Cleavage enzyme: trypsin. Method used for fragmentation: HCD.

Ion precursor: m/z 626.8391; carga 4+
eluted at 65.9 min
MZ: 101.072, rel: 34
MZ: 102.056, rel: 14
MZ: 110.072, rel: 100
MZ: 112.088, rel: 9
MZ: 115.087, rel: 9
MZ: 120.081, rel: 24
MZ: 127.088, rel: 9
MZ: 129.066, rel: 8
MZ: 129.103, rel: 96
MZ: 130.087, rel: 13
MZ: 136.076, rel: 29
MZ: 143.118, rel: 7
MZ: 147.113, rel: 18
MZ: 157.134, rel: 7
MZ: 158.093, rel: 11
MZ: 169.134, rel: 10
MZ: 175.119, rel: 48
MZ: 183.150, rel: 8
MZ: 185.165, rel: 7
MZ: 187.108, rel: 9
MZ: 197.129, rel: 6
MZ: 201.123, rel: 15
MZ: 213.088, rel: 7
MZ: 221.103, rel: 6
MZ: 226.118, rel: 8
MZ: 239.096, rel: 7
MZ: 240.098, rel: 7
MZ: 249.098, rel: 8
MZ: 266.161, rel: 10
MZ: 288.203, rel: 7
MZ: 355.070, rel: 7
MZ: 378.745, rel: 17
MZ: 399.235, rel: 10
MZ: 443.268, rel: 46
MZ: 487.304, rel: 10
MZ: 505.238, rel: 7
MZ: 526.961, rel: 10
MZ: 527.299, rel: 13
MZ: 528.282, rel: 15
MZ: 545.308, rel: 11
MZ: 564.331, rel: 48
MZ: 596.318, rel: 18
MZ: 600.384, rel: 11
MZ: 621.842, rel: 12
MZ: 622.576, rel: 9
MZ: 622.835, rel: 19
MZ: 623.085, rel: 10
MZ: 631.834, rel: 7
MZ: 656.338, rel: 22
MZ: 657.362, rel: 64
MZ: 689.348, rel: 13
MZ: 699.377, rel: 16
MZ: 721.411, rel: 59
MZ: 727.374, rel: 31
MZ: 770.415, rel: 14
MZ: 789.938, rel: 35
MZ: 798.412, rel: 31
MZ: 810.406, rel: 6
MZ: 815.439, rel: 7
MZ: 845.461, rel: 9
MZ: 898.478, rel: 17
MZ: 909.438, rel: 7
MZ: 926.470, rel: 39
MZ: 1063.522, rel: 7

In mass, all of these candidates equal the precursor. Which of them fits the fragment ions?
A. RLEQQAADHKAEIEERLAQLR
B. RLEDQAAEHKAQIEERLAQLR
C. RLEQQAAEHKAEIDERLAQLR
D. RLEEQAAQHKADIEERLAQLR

Answer: D
b and y ions that find a matching peak: 11 for A, 10 for B, 18 for C and 23 for D.

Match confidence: almost certain, 99%
Matched peaks:
ion	m/z
Imm-Q	101.072
Imm-E	102.056
Imm-H	110.072
Imm-R-NH3	112.088
b2-NH3^2+	127.088
y1-NH3	158.093
y1	175.119
int(HK)	266.161
y2	288.203
y6^2+	378.745
b3	399.235
y7^2+	443.268
y4	487.304
y13^3+	526.961
y13^3+ isotope	527.299
b4	528.282
y9^2+	564.331
b10^2+	596.318
y5	600.384
y10^2+	621.842
precursor-NH3^4+	622.576
b11-H2O^2+	622.835
b11^2+	631.834
b5	656.338
y11^2+	657.362
b12^2+	689.348
a6	699.377
y12^2+	721.411
b6	727.374
a7	770.415
y13^2+	789.938
b7	798.412
b14^2+	810.406
y14-NH3^2+	845.461
a8	898.478
b8-NH3	909.438
b8	926.470
b9	1063.522